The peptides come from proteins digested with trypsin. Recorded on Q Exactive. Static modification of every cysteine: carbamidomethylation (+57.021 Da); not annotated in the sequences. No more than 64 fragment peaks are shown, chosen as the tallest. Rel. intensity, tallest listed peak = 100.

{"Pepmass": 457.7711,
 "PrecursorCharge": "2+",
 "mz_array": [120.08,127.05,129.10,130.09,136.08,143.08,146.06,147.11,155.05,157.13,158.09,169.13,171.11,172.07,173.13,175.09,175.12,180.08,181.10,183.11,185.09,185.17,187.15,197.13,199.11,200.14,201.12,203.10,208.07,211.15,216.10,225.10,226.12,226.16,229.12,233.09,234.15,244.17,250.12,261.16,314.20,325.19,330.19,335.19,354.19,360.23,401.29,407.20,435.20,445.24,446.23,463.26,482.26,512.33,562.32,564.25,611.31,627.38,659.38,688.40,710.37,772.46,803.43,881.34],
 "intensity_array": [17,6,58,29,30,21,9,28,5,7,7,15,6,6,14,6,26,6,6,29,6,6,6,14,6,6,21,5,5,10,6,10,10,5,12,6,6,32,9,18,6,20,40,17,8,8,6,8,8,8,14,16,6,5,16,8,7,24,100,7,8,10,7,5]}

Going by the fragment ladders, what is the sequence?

The precursor ion at m/z 457.7711 carries charge 2+, so its neutral mass is 913.528 Da.

The y series is read from the C-terminus and starts from water plus a proton (19.018):
y1 147.11: +128.09 = K
y3 335.19: +188.08 = a gap (could be G + M, or S + T, in either order)
y4 463.26: +128.07 = Q
y5 562.32: +99.06 = V
y6 659.38: +97.06 = P
y7 772.46: +113.08 = L/I
From the last y ion to the intact peptide (MH+): 142.07 = a gap consistent with A + A

So far the sequence reads <142.07>LPVQ<188.08>K, with masses in place of the unread parts. Mass does not tell L from I, so L stands for either.

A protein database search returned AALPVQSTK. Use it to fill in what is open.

142.07 = AA (calculated 142.074)
188.08 = ST (calculated 188.080)
Peptide mass: 913.523 Da (calculated).

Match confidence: almost certain, 99%
Annotation:
y6 659.38
y1-H2O 129.10
y6^2 330.19
y1-NH3 130.09
y1 147.11
b2 143.08
int(PVQ) 325.19
y3 335.19
y5 562.32
y4 463.26
y4-NH3 446.23
y7 772.46
y4-H2O 445.24